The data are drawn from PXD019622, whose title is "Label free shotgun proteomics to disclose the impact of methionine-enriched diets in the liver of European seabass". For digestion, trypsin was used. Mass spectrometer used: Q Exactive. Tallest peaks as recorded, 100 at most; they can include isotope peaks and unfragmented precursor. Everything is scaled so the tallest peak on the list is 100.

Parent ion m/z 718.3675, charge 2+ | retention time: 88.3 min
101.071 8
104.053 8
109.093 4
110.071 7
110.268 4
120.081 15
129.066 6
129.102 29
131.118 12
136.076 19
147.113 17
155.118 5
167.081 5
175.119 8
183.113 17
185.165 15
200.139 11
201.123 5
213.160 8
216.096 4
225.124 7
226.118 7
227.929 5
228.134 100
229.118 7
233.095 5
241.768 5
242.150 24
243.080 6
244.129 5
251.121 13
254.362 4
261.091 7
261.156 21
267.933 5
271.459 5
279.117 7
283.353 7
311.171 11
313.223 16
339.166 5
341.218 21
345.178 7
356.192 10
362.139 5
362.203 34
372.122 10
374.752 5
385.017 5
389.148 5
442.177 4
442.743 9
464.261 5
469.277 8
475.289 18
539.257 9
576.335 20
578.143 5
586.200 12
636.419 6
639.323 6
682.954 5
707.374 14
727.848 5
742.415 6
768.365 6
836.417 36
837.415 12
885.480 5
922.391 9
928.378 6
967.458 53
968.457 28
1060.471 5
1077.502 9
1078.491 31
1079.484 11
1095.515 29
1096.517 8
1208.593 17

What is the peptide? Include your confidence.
{"AGVIQMEMTLTNK": 0.99}

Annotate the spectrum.
- b3, 228.134
- y8, 967.458
- y7, 836.417
- y3, 362.203
- y9-NH3, 1078.491
- y1-H2O, 129.102
- y9, 1095.515
- y8+i, 968.457
- int(IQ), 242.150
- b4, 341.218
- y2, 261.156
- y5, 576.335
- y4, 475.289
- y10, 1208.593
- y1, 147.113
- a4, 313.223
- int(VI-CO), 185.165
- y6, 707.374
- y7+i, 837.415
- a3, 200.139
- y9-H2O, 1077.502
- y9-H2O^2, 539.257
- imm. M, 104.053
- y9+i, 1096.517
- b5, 469.277
- int(VI), 213.160
- a2, 101.071
- y3-NH3, 345.178
- int(ME), 261.091
- b2, 129.066
- int(ME-H2O), 243.080
- y2-NH3, 244.129
- int(QME), 389.148
- int(EMT), 362.139
- int(MT), 233.095
- int(TN), 216.096

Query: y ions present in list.
y1, y2, y3, y4, y5, y6, y7, y8, y9 and y10.

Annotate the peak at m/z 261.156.
The ion y2 accounts for m/z 261.156: the last 2 residues (NK), charge 1+.

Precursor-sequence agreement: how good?
Calc. m/z 718.3678, error -0.4 ppm.

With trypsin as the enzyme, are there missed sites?
No missed cleavages.